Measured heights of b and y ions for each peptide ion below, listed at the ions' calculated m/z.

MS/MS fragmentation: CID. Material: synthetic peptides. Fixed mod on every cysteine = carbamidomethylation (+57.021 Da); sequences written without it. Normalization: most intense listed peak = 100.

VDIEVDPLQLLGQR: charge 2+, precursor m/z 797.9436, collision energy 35
m_z=303.178, ab=1, id=y_2+
m_z=328.187, ab=4, id=b_3+
m_z=360.199, ab=22, id=y_3+
m_z=457.229, ab=23, id=b_4+
m_z=462.785, ab=1, id=y_8++
m_z=473.283, ab=16, id=y_4+
m_z=520.298, ab=1, id=y_9++
m_z=556.298, ab=25, id=b_5+
m_z=569.833, ab=1, id=y_10++
m_z=586.367, ab=20, id=y_5+
m_z=634.354, ab=4, id=y_11++
m_z=671.325, ab=29, id=b_6+
m_z=690.896, ab=18, id=y_12++
m_z=714.426, ab=12, id=y_6+
m_z=748.409, ab=2, id=y_13++
m_z=768.377, ab=2, id=b_7+
m_z=827.510, ab=2, id=y_7+
m_z=881.461, ab=8, id=b_8+
m_z=924.562, ab=78, id=y_8+
m_z=1009.520, ab=12, id=b_9+
m_z=1039.589, ab=100, id=y_9+
m_z=1122.604, ab=13, id=b_10+
m_z=1138.658, ab=31, id=y_10+
m_z=1235.688, ab=23, id=b_11+
m_z=1267.700, ab=9, id=y_11+
m_z=1292.710, ab=3, id=b_12+
m_z=1420.768, ab=5, id=b_13+

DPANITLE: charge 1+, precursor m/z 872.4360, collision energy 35
m_z=398.167, ab=8, id=b_4+
m_z=511.251, ab=35, id=b_5+
m_z=589.319, ab=2, id=y_5+
m_z=612.299, ab=28, id=b_6+
m_z=725.383, ab=100, id=b_7+
m_z=757.409, ab=2, id=y_7+

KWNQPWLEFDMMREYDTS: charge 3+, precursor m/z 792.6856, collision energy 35
m_z=322.124, ab=3, id=y_3+
m_z=420.711, ab=1, id=b_6++
m_z=429.224, ab=2, id=b_3+
m_z=477.253, ab=2, id=b_7++
m_z=485.188, ab=2, id=y_4+
m_z=516.710, ab=2, id=y_8++
m_z=541.775, ab=3, id=b_8++
m_z=557.283, ab=5, id=b_4+
m_z=574.223, ab=2, id=y_9++
m_z=614.230, ab=4, id=y_5+
m_z=615.309, ab=6, id=b_9++
m_z=647.758, ab=2, id=y_10++
m_z=654.336, ab=3, id=b_5+
m_z=672.822, ab=8, id=b_10++
m_z=712.279, ab=3, id=y_11++
m_z=738.342, ab=10, id=b_11++
m_z=768.821, ab=6, id=y_12++
m_z=770.332, ab=8, id=y_6+
m_z=803.863, ab=6, id=b_12++
m_z=840.415, ab=2, id=b_6+
m_z=881.913, ab=24, id=b_13++
m_z=901.372, ab=9, id=y_7+
m_z=910.387, ab=3, id=y_14++
m_z=946.435, ab=43, id=b_14++
m_z=953.499, ab=3, id=b_7+
m_z=974.416, ab=1, id=y_15++
m_z=1027.966, ab=100, id=b_15++
m_z=1031.438, ab=2, id=y_16++
m_z=1032.412, ab=1, id=y_8+
m_z=1082.542, ab=5, id=b_8+
m_z=1085.480, ab=62, id=b_16++
m_z=1124.477, ab=3, id=y_17++
m_z=1136.004, ab=19, id=b_17++
m_z=1147.439, ab=2, id=y_9+
m_z=1294.508, ab=2, id=y_10+
m_z=1344.637, ab=2, id=b_10+

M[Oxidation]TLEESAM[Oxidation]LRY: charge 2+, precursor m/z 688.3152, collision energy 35
m_z=249.090, ab=11, id=b_2+
m_z=338.182, ab=17, id=y_2+
m_z=362.174, ab=11, id=b_3+
m_z=443.210, ab=2, id=y_7++
m_z=451.266, ab=14, id=y_3+
m_z=491.217, ab=11, id=b_4+
m_z=507.732, ab=18, id=y_8++
m_z=564.274, ab=3, id=y_9++
m_z=598.302, ab=100, id=y_4+
m_z=620.260, ab=8, id=b_5+
m_z=669.339, ab=13, id=y_5+
m_z=707.292, ab=2, id=b_6+
m_z=756.371, ab=22, id=y_6+
m_z=778.329, ab=3, id=b_7+
m_z=885.413, ab=26, id=y_7+
m_z=925.364, ab=5, id=b_8+
m_z=1014.456, ab=30, id=y_8+
m_z=1038.448, ab=9, id=b_9+
m_z=1127.540, ab=13, id=y_9+
m_z=1194.549, ab=2, id=b_10+

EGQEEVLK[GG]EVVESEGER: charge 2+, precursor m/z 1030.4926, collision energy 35
m_z=315.130, ab=2, id=b_3+
m_z=361.183, ab=18, id=y_3+
m_z=444.173, ab=2, id=b_4+
m_z=452.722, ab=2, id=y_8++
m_z=490.226, ab=14, id=y_4+
m_z=573.215, ab=5, id=b_5+
m_z=577.258, ab=74, id=y_5+
m_z=638.312, ab=3, id=y_10++
m_z=672.284, ab=10, id=b_6+
m_z=694.854, ab=4, id=y_11++
m_z=706.300, ab=100, id=y_6+
m_z=744.389, ab=3, id=y_12++
m_z=785.368, ab=16, id=b_7+
m_z=785.883, ab=5, id=b_13++
m_z=805.369, ab=91, id=y_7+
m_z=808.910, ab=4, id=y_13++
m_z=873.431, ab=6, id=y_14++
m_z=878.915, ab=1, id=b_15++
m_z=904.437, ab=55, id=y_8+
m_z=937.461, ab=4, id=y_15++
m_z=965.971, ab=7, id=y_16++
m_z=1033.480, ab=9, id=y_9+
m_z=1156.548, ab=11, id=b_9+
m_z=1255.616, ab=23, id=b_10+
m_z=1275.618, ab=70, id=y_10+
m_z=1354.685, ab=34, id=b_11+
m_z=1388.702, ab=57, id=y_11+
m_z=1483.728, ab=24, id=b_12+
m_z=1487.770, ab=21, id=y_12+
m_z=1570.760, ab=6, id=b_13+
m_z=1616.813, ab=9, id=y_13+
m_z=1699.802, ab=7, id=b_14+
m_z=1745.855, ab=2, id=y_14+
m_z=1885.866, ab=5, id=b_16+

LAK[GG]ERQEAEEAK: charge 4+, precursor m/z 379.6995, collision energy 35
m_z=147.113, ab=3, id=y_1+
m_z=185.128, ab=7, id=b_2+
m_z=214.137, ab=4, id=b_3++
m_z=218.150, ab=22, id=y_2+
m_z=238.142, ab=2, id=b_5+++
m_z=238.621, ab=3, id=y_4++
m_z=274.140, ab=4, id=y_5++
m_z=278.658, ab=5, id=b_4++
m_z=280.828, ab=2, id=b_6+++
m_z=320.830, ab=2, id=y_8+++
m_z=323.842, ab=19, id=b_7+++
m_z=338.661, ab=74, id=y_6++
m_z=347.193, ab=100, id=y_3+
m_z=356.709, ab=11, id=b_5++
m_z=363.844, ab=3, id=y_9+++
m_z=390.535, ab=19, id=b_9+++
m_z=402.690, ab=2, id=y_7++
m_z=420.738, ab=7, id=b_6++
m_z=427.266, ab=8, id=b_3+
m_z=433.549, ab=14, id=b_10+++
m_z=444.557, ab=51, id=y_10+++
m_z=457.228, ab=8, id=b_11+++
m_z=468.236, ab=56, id=y_11+++
m_z=476.235, ab=58, id=y_4+
m_z=480.741, ab=50, id=y_8++
m_z=485.259, ab=41, id=b_7++
m_z=520.778, ab=57, id=b_8++
m_z=545.262, ab=8, id=y_9++
m_z=547.272, ab=5, id=y_5+
m_z=556.309, ab=2, id=b_4+
m_z=585.299, ab=21, id=b_9++
m_z=649.820, ab=2, id=b_10++

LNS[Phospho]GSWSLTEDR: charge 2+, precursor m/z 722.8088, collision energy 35
m_z=228.134, ab=8, id=b_2+
m_z=290.146, ab=25, id=y_2+
m_z=360.680, ab=2, id=y_6++
m_z=395.133, ab=12, id=b_3+
m_z=419.188, ab=35, id=y_3+
m_z=452.154, ab=1, id=b_4+
m_z=497.235, ab=7, id=y_8++
m_z=520.236, ab=100, id=y_4+
m_z=525.746, ab=2, id=y_9++
m_z=539.186, ab=17, id=b_5+
m_z=609.245, ab=18, id=y_10++
m_z=633.320, ab=44, id=y_5+
m_z=666.267, ab=35, id=y_11++
m_z=812.297, ab=4, id=b_7+
m_z=906.432, ab=70, id=y_7+
m_z=925.382, ab=8, id=b_8+
m_z=993.464, ab=14, id=y_8+
m_z=1026.429, ab=5, id=b_9+
m_z=1050.485, ab=24, id=y_9+
m_z=1155.472, ab=6, id=b_10+
m_z=1217.483, ab=16, id=y_10+
m_z=1270.499, ab=6, id=b_11+

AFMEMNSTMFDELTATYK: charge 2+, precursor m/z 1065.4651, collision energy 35
m_z=310.176, ab=7, id=y_2+
m_z=411.224, ab=20, id=y_3+
m_z=479.196, ab=9, id=b_4+
m_z=482.261, ab=23, id=y_4+
m_z=583.309, ab=24, id=y_5+
m_z=609.789, ab=3, id=y_10++
m_z=610.236, ab=18, id=b_5+
m_z=696.393, ab=22, id=y_6+
m_z=724.279, ab=18, id=b_6+
m_z=811.311, ab=11, id=b_7+
m_z=825.435, ab=21, id=y_7+
m_z=826.371, ab=8, id=y_14++
m_z=912.359, ab=19, id=b_8+
m_z=940.462, ab=56, id=y_8+
m_z=956.412, ab=37, id=y_16++
m_z=1029.947, ab=15, id=y_17++
m_z=1043.400, ab=20, id=b_9+
m_z=1087.531, ab=100, id=y_9+
m_z=1190.468, ab=10, id=b_10+
m_z=1218.571, ab=86, id=y_10+
m_z=1305.495, ab=14, id=b_11+
m_z=1319.619, ab=65, id=y_11+
m_z=1406.651, ab=48, id=y_12+
m_z=1434.537, ab=16, id=b_12+
m_z=1520.694, ab=62, id=y_13+
m_z=1547.621, ab=12, id=b_13+
m_z=1648.669, ab=4, id=b_14+
m_z=1651.734, ab=21, id=y_14+
m_z=1719.706, ab=14, id=b_15+
m_z=1780.777, ab=13, id=y_15+
m_z=1820.754, ab=12, id=b_16+
m_z=1983.817, ab=10, id=b_17+

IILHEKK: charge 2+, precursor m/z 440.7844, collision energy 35
m_z=147.113, ab=12, id=y_1+
m_z=227.175, ab=28, id=b_2+
m_z=239.163, ab=5, id=b_4++
m_z=271.158, ab=3, id=y_4++
m_z=275.208, ab=27, id=y_2+
m_z=303.684, ab=4, id=b_5++
m_z=327.700, ab=24, id=y_5++
m_z=340.259, ab=17, id=b_3+
m_z=384.242, ab=35, id=y_6++
m_z=404.250, ab=35, id=y_3+
m_z=477.318, ab=13, id=b_4+
m_z=541.309, ab=28, id=y_4+
m_z=606.361, ab=44, id=b_5+
m_z=654.393, ab=100, id=y_5+
m_z=734.456, ab=25, id=b_6+
m_z=767.477, ab=8, id=y_6+

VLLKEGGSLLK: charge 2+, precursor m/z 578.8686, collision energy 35
m_z=213.160, ab=26, id=b_2+
m_z=260.197, ab=8, id=y_2+
m_z=326.244, ab=8, id=b_3+
m_z=373.281, ab=2, id=y_3+
m_z=416.250, ab=21, id=y_8++
m_z=449.274, ab=2, id=b_9++
m_z=454.339, ab=4, id=b_4+
m_z=460.313, ab=4, id=y_4+
m_z=472.792, ab=100, id=y_9++
m_z=505.816, ab=2, id=b_10++
m_z=517.334, ab=7, id=y_5+
m_z=529.334, ab=44, id=y_10++
m_z=574.356, ab=6, id=y_6+
m_z=583.381, ab=3, id=b_5+
m_z=640.403, ab=3, id=b_6+
m_z=697.424, ab=2, id=b_7+
m_z=703.398, ab=90, id=y_7+
m_z=784.456, ab=4, id=b_8+
m_z=831.493, ab=54, id=y_8+
m_z=897.540, ab=15, id=b_9+
m_z=944.578, ab=51, id=y_9+
m_z=1010.624, ab=20, id=b_10+

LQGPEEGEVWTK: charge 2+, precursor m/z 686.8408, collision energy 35
m_z=242.150, ab=12, id=b_2+
m_z=248.160, ab=3, id=y_2+
m_z=299.171, ab=5, id=b_3+
m_z=434.240, ab=13, id=y_3+
m_z=525.267, ab=2, id=b_5+
m_z=533.308, ab=8, id=y_4+
m_z=537.759, ab=3, id=y_9++
m_z=566.269, ab=25, id=y_10++
m_z=630.299, ab=10, id=y_11++
m_z=654.309, ab=4, id=b_6+
m_z=662.351, ab=2, id=y_5+
m_z=719.372, ab=20, id=y_6+
m_z=840.373, ab=3, id=b_8+
m_z=848.415, ab=7, id=y_7+
m_z=939.442, ab=7, id=b_9+
m_z=977.457, ab=1, id=y_8+
m_z=1074.510, ab=16, id=y_9+
m_z=1125.521, ab=5, id=b_10+
m_z=1131.532, ab=100, id=y_10+
m_z=1226.569, ab=3, id=b_11+

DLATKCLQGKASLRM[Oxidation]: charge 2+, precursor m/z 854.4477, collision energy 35
m_z=401.203, ab=13, id=b_4+
m_z=522.270, ab=13, id=y_4+
m_z=529.298, ab=20, id=b_5+
m_z=593.308, ab=27, id=y_5+
m_z=654.350, ab=20, id=y_11++
m_z=689.329, ab=13, id=b_6+
m_z=704.874, ab=40, id=y_12++
m_z=721.403, ab=7, id=y_6+
m_z=740.392, ab=33, id=y_13++
m_z=771.925, ab=73, id=b_14++
m_z=778.424, ab=40, id=y_7+
m_z=796.934, ab=100, id=y_14++
m_z=802.413, ab=13, id=b_7+
m_z=906.483, ab=27, id=y_8+
m_z=930.471, ab=13, id=b_8+
m_z=1019.567, ab=20, id=y_9+
m_z=1115.588, ab=47, id=b_10+
m_z=1179.597, ab=47, id=y_10+
m_z=1186.625, ab=7, id=b_11+
m_z=1307.692, ab=7, id=y_11+

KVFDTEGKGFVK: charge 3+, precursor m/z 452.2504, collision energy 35
m_z=147.113, ab=6, id=y_1+
m_z=228.171, ab=1, id=b_2+
m_z=246.181, ab=3, id=y_2+
m_z=318.197, ab=54, id=y_6++
m_z=433.243, ab=100, id=y_8++
m_z=490.266, ab=26, id=b_4+
m_z=555.285, ab=6, id=b_10++
m_z=564.290, ab=59, id=y_10++
m_z=591.314, ab=12, id=b_5+
m_z=604.819, ab=13, id=b_11++
m_z=613.824, ab=85, id=y_11++
m_z=635.388, ab=9, id=y_6+
m_z=720.356, ab=10, id=b_6+